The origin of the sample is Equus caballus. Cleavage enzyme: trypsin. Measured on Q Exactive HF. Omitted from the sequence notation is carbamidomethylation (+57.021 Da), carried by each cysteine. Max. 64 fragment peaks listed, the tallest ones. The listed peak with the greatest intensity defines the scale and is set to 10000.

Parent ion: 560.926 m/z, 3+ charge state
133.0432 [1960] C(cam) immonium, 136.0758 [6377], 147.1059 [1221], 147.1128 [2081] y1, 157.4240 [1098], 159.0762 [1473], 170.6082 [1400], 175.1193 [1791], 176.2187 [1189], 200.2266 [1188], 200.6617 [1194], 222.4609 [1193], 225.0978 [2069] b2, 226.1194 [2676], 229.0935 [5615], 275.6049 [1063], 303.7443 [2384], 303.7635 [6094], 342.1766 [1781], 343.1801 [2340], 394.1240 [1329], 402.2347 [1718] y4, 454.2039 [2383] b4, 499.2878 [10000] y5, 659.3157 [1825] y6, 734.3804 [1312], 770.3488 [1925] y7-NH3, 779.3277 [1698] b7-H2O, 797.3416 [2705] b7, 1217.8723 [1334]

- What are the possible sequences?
  1. HSQTIDDPQCPPGTK (firm, 99%)

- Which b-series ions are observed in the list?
  b2, b4 and b7.

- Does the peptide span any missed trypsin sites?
  It has none.

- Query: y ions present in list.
  y1, y4, y5 and y6.

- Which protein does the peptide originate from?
  Collagen type IV alpha 1 chain (COL4A1, A0A9L0SYP8), residues 1451 to 1465.